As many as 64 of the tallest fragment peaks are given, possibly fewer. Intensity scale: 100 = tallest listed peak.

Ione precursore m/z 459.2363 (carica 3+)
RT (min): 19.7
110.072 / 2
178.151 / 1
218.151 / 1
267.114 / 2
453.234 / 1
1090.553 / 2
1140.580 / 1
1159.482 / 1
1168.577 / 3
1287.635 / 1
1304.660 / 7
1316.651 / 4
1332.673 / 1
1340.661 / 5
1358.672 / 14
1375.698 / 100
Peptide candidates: {"RESREHRPHTA": "60%", "another sequence or form": "40%"}
Precursor neutral mass: 1374.687 Da
Assignments:
| m/z | ion |
|---|---|
| 1090.553 | y9 |
| 1168.577 | b9-NH3 |
| 453.234 | prec-H2O 3+ |
| 1375.698 | prec |
| 110.072 | H immonium |

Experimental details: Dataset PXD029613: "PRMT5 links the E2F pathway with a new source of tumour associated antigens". Organism of origin: Homo sapiens. Experimental condition: strain: HCT116; material: colon cancer cells. These peptides were analyzed without prior protease digestion. Instrument | Orbitrap Fusion Lumos.